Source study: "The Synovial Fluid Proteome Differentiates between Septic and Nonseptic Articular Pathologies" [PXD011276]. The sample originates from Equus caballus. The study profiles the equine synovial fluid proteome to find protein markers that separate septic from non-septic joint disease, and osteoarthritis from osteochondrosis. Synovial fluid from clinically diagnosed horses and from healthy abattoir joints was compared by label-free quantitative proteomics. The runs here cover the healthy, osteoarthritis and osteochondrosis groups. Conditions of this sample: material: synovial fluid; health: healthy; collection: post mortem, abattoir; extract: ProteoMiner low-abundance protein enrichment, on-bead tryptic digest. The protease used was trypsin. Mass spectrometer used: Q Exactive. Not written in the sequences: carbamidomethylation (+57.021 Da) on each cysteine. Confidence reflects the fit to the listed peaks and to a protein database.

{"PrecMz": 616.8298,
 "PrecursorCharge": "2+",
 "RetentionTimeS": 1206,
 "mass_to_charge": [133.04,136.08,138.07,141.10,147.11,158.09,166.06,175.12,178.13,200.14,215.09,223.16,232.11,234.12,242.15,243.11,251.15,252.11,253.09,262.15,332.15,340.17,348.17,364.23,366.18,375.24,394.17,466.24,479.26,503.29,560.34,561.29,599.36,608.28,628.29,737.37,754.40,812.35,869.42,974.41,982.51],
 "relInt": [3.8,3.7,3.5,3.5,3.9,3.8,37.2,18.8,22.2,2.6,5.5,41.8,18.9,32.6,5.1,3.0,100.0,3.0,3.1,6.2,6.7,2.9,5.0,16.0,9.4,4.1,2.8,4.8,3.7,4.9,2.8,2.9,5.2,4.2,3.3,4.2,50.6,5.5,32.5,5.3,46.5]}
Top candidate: LHLDHNQISR
How sure: 99%
Chemical formula: C52H85N19O16; Mass error: +2.3 ppm; Intensity explained: 65%; Organism: Equus caballus; Measured neutral mass: 1231.645 Da; Termini: one end was not made by the enzyme
Labelled peaks: 251.15 (b2), 754.40 (y6), 982.51 (y8), 223.16 (a2), 869.42 (y7), 175.12 (y1), 364.23 (b3), 366.18 (internal HLD), 262.15 (y2), 242.15 (internal QI), 503.29 (y4), 737.37 (y6-NH3), 375.24 (y3), 158.09 (y1-NH3), 479.26 (b4), 253.09 (internal DH), 243.11 (internal NQ), 252.11 (internal HN)